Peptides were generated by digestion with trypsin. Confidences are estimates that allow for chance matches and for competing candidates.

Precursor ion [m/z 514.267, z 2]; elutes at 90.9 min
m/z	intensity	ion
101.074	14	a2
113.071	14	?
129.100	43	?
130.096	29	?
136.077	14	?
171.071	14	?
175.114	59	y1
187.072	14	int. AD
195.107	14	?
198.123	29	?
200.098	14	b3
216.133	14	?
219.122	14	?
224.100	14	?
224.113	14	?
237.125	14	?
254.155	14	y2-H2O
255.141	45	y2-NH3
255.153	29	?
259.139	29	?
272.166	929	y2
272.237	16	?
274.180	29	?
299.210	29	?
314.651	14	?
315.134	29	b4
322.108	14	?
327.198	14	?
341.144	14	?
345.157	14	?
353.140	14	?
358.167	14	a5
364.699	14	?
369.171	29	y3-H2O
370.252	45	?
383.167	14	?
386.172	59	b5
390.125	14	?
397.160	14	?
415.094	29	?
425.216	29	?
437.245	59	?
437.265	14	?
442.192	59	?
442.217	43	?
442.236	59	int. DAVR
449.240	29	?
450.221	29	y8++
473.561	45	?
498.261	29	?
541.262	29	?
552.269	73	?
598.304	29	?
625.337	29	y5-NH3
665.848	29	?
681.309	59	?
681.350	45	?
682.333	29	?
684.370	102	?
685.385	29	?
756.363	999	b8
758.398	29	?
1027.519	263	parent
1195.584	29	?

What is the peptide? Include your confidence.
{"GAADAVRDPR": 0.99}

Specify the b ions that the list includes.
b3, b4, b5 and b8.

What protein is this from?
Catalase (katA, A0A7G1HNB5, Helicobacter pylori), residues 102 to 111.

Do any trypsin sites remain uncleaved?
Yes; the enzyme missed 1, after R7.